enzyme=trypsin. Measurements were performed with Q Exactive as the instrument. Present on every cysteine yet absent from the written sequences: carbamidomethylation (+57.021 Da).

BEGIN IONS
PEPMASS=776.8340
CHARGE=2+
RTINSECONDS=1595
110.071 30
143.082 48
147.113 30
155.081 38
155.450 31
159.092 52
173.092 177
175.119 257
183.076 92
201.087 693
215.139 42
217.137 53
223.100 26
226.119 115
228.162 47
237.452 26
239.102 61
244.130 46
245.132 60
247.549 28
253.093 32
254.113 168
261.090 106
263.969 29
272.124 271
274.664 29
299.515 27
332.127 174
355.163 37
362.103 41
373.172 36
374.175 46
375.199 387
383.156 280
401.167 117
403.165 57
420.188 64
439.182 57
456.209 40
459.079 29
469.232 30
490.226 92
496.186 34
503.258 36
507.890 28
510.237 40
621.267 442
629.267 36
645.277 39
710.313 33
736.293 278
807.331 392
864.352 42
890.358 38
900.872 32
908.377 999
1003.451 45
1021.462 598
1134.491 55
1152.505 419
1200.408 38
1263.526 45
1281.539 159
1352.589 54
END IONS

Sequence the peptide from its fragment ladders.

From precursor m/z 776.8340 and charge 2+, the neutral mass comes to 1551.653 Da.

Reading the y ions from the C-terminus, with water plus a proton (19.018) as the start:
y1 175.119: +156.101 = R
y3 375.199: +200.080 = a gap, perhaps A + E
y4 490.226: +115.027 = D
y5 621.267: +131.041 = M
y6 736.293: +115.026 = D
y7 807.331: +71.038 = A
y8 908.377: +101.046 = T
y9 1021.462: +113.085 = L/I
y10 1152.505: +131.043 = M
y11 1281.539: +129.034 = E
y12 1352.589: +71.050 = A
The last y ion falls 200.07 short of MH+, which corresponds to a gap, perhaps A + E

b series | from N-terminus | start H+ (1.007):
b2 201.087: +200.080 = a gap, perhaps A + E
b3 272.124: +71.037 = A
b4 401.167: +129.043 = E

Result: <200.080>AEMLTADMD<200.080>R, incomplete where a mass is shown. I and L are not distinguished.

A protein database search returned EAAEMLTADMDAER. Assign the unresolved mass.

200.080: EA, 200.080 by calculation
200.080: AE, 200.080 by calculation
Whole peptide: calculated 1551.655 Da, measured 1551.653.

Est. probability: 0.99
Marked peaks: y8+ 908.377, b2+ 201.087, y9+ 1021.462, y5+ 621.267, y10+ 1152.505, y7+ 807.331, y3+ 375.199, b4-H2O+ 383.156, y6+ 736.293, b3+ 272.124, y1+ 175.119, a2+ 173.092, int. AEM 332.127, b3-H2O+ 254.113, y11+ 1281.539, b4+ 401.167, int. EM 261.090, y4+ 490.226, b2-H2O+ 183.076, int. ML 245.132, int. AAEM 403.165, y10-H2O+ 1134.491, y12+ 1352.589, int. ML-CO 217.137, int. AA 143.082, a3+ 244.130, int. EML 374.175, y11-H2O+ 1263.526, y9-H2O+ 1003.451, int. LT 215.139, int. DMD 362.103, a4+ 373.172